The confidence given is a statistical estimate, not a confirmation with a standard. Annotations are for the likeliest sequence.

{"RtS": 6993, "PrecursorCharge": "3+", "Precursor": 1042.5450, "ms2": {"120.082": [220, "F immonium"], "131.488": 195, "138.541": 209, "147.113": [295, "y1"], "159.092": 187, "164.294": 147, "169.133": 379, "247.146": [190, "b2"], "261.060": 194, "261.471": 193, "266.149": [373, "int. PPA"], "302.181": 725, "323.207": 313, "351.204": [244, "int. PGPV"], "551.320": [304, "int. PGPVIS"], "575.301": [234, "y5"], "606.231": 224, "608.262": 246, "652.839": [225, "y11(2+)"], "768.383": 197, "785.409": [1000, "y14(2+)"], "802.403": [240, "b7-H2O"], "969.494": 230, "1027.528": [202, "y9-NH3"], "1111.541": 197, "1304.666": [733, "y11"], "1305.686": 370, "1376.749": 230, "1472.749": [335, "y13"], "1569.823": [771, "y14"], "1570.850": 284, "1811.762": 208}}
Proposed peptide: VFTTEELVSPGPVISPPAPYLENLDAEIK [60%]
Observed mass: 3124.613 Da

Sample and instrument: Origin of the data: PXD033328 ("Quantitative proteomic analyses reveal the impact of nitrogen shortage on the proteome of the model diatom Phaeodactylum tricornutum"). Organism: Phaeodactylum tricornutum. Experimental condition: strain: Pt1 CCMP2561; material: cells; time: 7 days. Enzyme: trypsin. For these measurements the instrument was Q Exactive HF and fragmentation was done by HCD.